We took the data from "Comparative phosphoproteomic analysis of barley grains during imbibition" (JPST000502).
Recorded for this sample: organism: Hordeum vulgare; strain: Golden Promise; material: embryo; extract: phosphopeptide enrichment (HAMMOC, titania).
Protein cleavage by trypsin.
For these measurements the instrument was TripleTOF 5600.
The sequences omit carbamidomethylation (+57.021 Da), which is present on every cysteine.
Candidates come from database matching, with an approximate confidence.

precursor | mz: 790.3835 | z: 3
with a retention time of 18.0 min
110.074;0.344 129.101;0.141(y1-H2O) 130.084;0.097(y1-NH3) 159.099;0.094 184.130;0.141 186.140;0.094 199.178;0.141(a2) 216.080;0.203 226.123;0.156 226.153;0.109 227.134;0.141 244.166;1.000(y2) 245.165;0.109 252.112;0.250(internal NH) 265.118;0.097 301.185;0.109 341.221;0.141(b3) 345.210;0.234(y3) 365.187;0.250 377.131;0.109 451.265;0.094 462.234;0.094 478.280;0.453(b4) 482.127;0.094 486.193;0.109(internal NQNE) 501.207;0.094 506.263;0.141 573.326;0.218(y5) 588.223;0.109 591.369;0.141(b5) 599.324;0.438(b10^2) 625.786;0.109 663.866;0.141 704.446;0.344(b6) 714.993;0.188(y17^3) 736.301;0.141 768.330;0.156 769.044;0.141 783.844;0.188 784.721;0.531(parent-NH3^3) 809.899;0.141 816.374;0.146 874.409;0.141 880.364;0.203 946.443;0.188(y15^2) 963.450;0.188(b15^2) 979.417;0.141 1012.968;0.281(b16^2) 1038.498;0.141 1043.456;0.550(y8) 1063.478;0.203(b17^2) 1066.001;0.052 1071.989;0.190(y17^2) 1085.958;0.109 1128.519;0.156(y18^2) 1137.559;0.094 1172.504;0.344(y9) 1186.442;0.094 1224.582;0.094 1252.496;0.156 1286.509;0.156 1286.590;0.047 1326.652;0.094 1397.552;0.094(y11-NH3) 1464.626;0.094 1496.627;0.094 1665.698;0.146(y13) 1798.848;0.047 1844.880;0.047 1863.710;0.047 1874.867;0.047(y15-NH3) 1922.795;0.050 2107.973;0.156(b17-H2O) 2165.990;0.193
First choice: ILNHLIHNQNEYCM[Oxidation]EVTPK (prob. 99%)
Formula: C102H161N29O32S2
Order not fixed by the main ion series: H7-N10, Y12-M14, P18-K19